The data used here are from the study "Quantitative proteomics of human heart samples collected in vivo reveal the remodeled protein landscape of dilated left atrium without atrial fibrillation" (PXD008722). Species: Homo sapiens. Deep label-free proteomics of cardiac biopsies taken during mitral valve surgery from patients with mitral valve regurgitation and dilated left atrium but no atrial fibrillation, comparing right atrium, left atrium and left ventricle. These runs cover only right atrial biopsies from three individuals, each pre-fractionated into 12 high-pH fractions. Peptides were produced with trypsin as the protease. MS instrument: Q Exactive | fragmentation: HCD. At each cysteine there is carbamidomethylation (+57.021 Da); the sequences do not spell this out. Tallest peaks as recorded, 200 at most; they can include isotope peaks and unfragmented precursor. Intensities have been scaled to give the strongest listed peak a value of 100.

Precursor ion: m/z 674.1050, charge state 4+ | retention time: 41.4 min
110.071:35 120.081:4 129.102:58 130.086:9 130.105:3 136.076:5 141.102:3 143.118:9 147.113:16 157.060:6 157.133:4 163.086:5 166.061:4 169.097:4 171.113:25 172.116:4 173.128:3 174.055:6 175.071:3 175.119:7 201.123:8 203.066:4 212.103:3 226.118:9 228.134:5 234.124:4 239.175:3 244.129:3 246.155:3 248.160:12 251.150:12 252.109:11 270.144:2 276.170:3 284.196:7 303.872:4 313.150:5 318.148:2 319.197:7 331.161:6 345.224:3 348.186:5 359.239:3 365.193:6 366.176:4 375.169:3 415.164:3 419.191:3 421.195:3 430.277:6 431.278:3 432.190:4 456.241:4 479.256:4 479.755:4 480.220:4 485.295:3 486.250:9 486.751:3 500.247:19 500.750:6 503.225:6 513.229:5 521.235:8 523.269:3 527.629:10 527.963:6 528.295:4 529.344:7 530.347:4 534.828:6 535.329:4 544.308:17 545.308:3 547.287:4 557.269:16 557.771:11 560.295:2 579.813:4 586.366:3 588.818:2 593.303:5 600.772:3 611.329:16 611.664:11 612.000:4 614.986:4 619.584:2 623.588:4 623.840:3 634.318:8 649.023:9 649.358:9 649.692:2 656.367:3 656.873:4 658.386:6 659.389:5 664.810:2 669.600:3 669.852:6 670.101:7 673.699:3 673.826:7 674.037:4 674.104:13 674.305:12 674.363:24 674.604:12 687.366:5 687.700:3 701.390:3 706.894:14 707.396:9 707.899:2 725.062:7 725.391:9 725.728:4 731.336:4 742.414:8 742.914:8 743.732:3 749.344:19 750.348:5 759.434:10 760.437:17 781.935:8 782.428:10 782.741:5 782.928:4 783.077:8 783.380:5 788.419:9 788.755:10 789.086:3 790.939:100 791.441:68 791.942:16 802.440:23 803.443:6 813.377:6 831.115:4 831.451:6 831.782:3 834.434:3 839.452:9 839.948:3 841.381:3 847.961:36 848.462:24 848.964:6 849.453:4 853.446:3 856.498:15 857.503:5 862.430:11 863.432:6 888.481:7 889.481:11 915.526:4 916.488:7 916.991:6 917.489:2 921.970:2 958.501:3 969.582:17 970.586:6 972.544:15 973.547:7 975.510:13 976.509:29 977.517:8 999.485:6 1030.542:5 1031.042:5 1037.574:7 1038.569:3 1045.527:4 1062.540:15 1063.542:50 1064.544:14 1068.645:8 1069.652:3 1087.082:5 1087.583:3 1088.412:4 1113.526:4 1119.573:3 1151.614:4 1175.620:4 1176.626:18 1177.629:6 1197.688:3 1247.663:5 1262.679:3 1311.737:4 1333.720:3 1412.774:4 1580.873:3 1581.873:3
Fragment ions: 147.113 [y1+], 248.160 [y2+], 319.197 [y3+], 544.308 [y5+], 856.498 [y8+], 969.582 [y9+], 485.295 [y9++], 1068.645 [y10+], 534.828 [y10++], 1197.688 [y11+], 1311.737 [y12+], 656.367 [y12++], 1412.774 [y13+], 706.894 [y13++], 742.414 [y14++], 1580.873 [y15+], 790.939 [y15++], 527.629 [y15+++], 847.961 [y16++], 916.488 [y17++], 611.329 [y17+++], 649.023 [y18+++], 1030.542 [y19++], 687.366 [y19+++], 1087.082 [y20++], 725.062 [y20+++], 788.419 [y21+++], 831.115 [y22+++], 623.588 [y22++++], 203.066 [b2+], 331.161 [b3+], 521.235 [b4+], 634.318 [b5+], 749.344 [b6+], 862.430 [b7+], 999.485 [b8+], 500.247 [b8++], 1113.526 [b9+], 557.269 [b9++], 813.377 [b14++], 129.102 [y1-H2O+], 130.086 [y1-NH3+], 781.935 [y15-H2O++], 782.428 [y15-NH3++], 839.452 [y16-NH3++], 313.150 [b3-H2O+], 503.225 [b4-H2O+], 731.336 [b6-H2O+], 175.071 [a2+], 834.434 [a7+], 669.600 [parent-H2O++++], 669.852 [parent-NH3++++], 674.104 [parent++++], 141.102 [PA-CO internal], 143.118 [IG-CO internal], 169.097 [PA internal], 171.113 [IG internal], 212.103 [NP internal], 226.118 [PQ internal], 244.129 [DK internal], 251.150 [IH internal], 252.109 [HN internal], 270.144 [PAT internal], 365.193 [IHN internal], 366.176 [DIH internal], 419.191 [W(kyn)ID internal], 456.241 [NEVI internal], 480.220 [DIHN internal], 513.229 [PATNE internal], 547.287 [DKW(kyn)I internal], 110.071 [imm H], 130.105 [y1-H2O+ isotope], 172.116 [IG internal isotope], 500.750 [b8++ isotope], 527.963 [y15+++ isotope], 528.295 [y15+++ 2nd isotope], 535.329 [y10++ isotope], 545.308 [y5+ isotope], 557.771 [b9++ isotope], 611.664 [y17+++ isotope], 612.000 [y17+++ 2nd isotope], 623.840 [y22++++ isotope], 649.358 [y18+++ isotope], 649.692 [y18+++ 2nd isotope], 656.873 [y12++ isotope], 670.101 [parent-NH3++++ isotope], 687.700 [y19+++ isotope], 707.396 [y13++ isotope], 707.899 [y13++ 2nd isotope], 725.391 [y20+++ isotope], 725.728 [y20+++ 2nd isotope], 742.914 [y14++ isotope], 750.348 [b6+ isotope], 782.928 [y15-NH3++ isotope], 788.755 [y21+++ isotope], 789.086 [y21+++ 2nd isotope], 791.441 [y15++ isotope], 791.942 [y15++ 2nd isotope], 831.451 [y22+++ isotope], 831.782 [y22+++ 2nd isotope], 839.948 [y16-NH3++ isotope], 848.462 [y16++ isotope], 848.964 [y16++ 2nd isotope], 857.503 [y8+ isotope], 863.432 [b7+ isotope], 916.991 [y17++ isotope], 917.489 [y17++ 2nd isotope], 970.586 [y9+ isotope], 1031.042 [y19++ isotope], 1069.652 [y10+ isotope], 1087.583 [y20++ isotope], 1581.873 [y15+ isotope]
Suggested sequence: SDKW(kyn)IDIHNPATNEVIGRVPQATK [90%]
Modified residues: oxidation to kynurenine on W4; Chemical formula: C117H189N35O38; Monoisotopic mass: 2692.3933 Da; Error: -0.9 ppm; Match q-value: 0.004; Source protein: Methylmalonate-semialdehyde/malonate-semialdehyde dehydrogenase [acylating], mitochondrial (ALDH6A1, Q02252); Neutral mass: 2692.391 Da; Order not fixed by the main ion series: S1-D2, G17-V19, P20-Q21